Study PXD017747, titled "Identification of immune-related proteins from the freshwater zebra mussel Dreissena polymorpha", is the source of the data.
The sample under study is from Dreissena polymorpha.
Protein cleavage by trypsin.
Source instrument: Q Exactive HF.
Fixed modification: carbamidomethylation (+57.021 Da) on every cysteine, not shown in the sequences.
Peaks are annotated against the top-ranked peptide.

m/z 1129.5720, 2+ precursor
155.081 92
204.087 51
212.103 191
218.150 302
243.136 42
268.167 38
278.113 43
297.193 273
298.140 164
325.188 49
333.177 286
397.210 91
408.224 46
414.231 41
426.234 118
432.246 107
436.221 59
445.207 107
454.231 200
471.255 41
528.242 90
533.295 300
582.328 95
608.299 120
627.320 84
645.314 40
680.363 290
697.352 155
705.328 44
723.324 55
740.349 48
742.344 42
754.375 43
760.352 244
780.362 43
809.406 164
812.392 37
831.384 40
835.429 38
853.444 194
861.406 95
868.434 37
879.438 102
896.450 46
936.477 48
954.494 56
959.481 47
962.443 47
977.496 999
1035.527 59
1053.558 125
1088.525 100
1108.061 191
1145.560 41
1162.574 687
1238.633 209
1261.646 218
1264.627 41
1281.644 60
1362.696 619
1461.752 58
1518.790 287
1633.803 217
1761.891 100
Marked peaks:
218.150 → y2
333.177 → y3
432.246 → y4
533.295 → y5
680.363 → y6
809.406 → y7
977.496 → y9
1162.574 → y11
1261.646 → y12
1362.696 → y13
1461.752 → y14
1518.790 → y15
1633.803 → y16
155.081 → b2
212.103 → b3
325.188 → b4
454.231 → b5
896.450 → b9
1281.644 → b13
414.231 → y4-H2O
959.481 → y9-H2O
1088.525 → y10-NH3
436.221 → b5-H2O
608.299 → b6-NH3
1264.627 → b13-NH3
297.193 → a4
426.234 → a5
243.136 → int(LE)
268.167 → int(PGL)
298.140 → int(PAE)
397.210 → int(PGLE)
445.207 → int(PAEF)
471.255 → int(GLEK[Carbamyl])
Matches: {"GPGLEK[Carbamyl]DGVTVGQPAEFTVDAK": "very likely"}
Modified residues: carbamylation on K6
Formula: C98H156N26O35
Theoretical neutral mass: 2257.1226 Da
Mass error: +3.0 ppm
Explained intensity: 72%
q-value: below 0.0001
Source protein: Uncharacterized protein (DPMN_118122, A0A9D4JN80)
Protein positions: 454-475
Organism: Dreissena polymorpha